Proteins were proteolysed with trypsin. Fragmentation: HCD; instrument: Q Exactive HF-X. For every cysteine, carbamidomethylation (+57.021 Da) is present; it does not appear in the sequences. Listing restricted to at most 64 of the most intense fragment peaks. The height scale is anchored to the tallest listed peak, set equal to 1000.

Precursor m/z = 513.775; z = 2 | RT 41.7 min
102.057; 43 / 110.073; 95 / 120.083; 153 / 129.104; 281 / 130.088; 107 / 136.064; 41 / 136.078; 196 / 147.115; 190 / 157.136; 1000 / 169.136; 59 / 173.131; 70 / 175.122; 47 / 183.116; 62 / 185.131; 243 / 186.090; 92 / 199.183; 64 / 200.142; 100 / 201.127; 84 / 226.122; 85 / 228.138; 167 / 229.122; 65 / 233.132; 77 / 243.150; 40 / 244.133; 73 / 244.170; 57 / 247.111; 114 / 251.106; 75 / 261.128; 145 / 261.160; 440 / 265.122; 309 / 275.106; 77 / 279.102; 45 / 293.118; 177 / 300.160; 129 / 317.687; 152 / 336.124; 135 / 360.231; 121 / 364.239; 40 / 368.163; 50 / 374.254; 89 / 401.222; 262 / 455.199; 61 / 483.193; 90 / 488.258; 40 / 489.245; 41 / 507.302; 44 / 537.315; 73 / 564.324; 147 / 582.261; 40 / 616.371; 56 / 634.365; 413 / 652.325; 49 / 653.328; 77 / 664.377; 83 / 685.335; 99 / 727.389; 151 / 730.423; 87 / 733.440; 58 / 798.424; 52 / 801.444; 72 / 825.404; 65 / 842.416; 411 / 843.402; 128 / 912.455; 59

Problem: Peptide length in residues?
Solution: It has 9 residues.

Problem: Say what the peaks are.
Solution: 147.115 y1; 261.160 y2; 360.231 y3; 507.302 y4; 564.324 y5; 727.389 y6; 842.416 y7; 185.131 b2; 300.160 b3; 129.104 y1-H2O; 130.088 y1-NH3; 243.150 y2-H2O; 244.133 y2-NH3; 157.136 a2; 201.127 int ID-CO; 229.122 int ID; 251.106 int DY-CO; 279.102 int DY; 336.124 int DYG; 483.193 int DYGF; 120.083 F immonium; 136.078 Y immonium

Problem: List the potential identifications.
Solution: AIDYGFVNK
Posterior probability: 99%